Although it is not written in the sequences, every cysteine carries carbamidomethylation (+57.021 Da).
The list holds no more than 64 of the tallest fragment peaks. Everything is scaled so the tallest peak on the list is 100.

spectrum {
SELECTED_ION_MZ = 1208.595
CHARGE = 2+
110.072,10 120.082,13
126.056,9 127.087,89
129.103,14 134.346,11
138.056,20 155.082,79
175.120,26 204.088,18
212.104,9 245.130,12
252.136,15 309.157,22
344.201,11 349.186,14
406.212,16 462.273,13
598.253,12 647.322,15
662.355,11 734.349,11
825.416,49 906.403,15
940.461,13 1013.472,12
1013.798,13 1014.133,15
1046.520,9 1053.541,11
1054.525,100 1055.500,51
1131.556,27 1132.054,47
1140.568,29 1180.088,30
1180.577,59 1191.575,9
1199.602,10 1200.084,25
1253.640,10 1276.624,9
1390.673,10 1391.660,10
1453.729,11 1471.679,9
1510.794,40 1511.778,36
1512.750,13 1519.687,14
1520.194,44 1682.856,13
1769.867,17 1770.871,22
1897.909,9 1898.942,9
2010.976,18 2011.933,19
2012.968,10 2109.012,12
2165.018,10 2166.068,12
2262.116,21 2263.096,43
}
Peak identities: y(1) +R 175.120 | y(3) +SS 349.186 | y(4) +L 462.273 | y(6) +AE 662.355 | y(7) +Y 825.416 | y(9) +LD 1053.541 | y(10) +S 1140.568 | y(11) +L 1253.640 | y(13) +SL 1453.729 | y(14) +G 1510.794 | y(16) +GD 1682.856 | y(17) +S 1769.867 | y(19) +GA 1897.909 | y(20) +P[Oxidation] 2010.976 | y(21)++ +P 1054.525 | y(22) +G 2165.018 | y(23) +P 2262.116 | y(23)++ 1131.556 | y(24)++ +P 1180.088 | b(2) +GP 155.082 | b(3) +P 252.136 | b(4) +G 309.157 | b(5) +P 406.212 | b(8) +P[Oxidation]GA 647.322 | b(9) +S 734.349 | b(11) +GD 906.403 | b(15) 1276.624 | y(2)-NH3 245.130 | y(19)-H2O++ 940.461 | a(2) 127.087 | precursor-H2O++ 1199.602 | precursor-NH3++ 1200.084 | y(23)++ M+1 1132.054 | y(17) M+1 1770.871
Peptide: GPPGPP[Oxidation]GASGDGSLLSLDYAELSSR
Probability correct: 0.90
Modifications: oxidation on P6; Backbone bonds with an ion: 18 of 24; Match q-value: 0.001; Source protein: Collagen alpha-1(XVII) chain (COL17A1, Q9UMD9); Position in protein: 1109-1133; Organism: Homo sapiens

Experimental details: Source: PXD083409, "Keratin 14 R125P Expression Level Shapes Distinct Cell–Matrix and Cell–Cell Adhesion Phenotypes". The sample was taken from Homo sapiens. Conditions of this sample: material: integrin adhesion complexes from keratinocytes; time: 72 h culture; extract: DTBP-crosslinked integrin adhesion complex isolation, in-gel trypsin digestion. The proteins were cleaved with trypsin. The measurements were made on Q Exactive HF.